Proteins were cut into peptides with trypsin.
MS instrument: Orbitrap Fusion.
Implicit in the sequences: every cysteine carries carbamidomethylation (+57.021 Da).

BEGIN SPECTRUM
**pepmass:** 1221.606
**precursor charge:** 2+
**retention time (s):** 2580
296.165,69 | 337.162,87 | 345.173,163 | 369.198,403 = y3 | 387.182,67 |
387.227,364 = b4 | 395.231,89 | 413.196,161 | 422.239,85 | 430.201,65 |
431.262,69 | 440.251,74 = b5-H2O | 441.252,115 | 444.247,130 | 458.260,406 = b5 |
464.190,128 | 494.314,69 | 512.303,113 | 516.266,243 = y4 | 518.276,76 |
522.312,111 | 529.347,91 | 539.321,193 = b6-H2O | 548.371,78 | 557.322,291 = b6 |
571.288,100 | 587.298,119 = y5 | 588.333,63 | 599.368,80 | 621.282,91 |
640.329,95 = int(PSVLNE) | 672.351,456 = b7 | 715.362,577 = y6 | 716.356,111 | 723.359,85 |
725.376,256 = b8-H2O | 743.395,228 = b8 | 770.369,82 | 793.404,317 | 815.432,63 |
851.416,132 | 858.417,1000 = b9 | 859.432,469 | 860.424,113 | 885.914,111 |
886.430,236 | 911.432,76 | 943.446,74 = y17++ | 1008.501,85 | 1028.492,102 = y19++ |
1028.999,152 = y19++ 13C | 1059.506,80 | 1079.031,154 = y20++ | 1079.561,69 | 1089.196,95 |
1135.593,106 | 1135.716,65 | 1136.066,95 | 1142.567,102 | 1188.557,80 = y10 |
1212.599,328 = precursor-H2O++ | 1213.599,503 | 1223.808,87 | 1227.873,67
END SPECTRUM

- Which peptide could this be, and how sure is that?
  ATITAVDADPSVLNEMVQAFHGR
Est. probability: 0.99

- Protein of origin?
  Aminotransferase (SAMN02927916_4444, A0ABY0M3W9, Flavobacterium anhuiense), residues 278 to 300; it is shared, with other genes numbering 1.

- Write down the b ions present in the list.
  b4, b5, b6, b7, b8 and b9.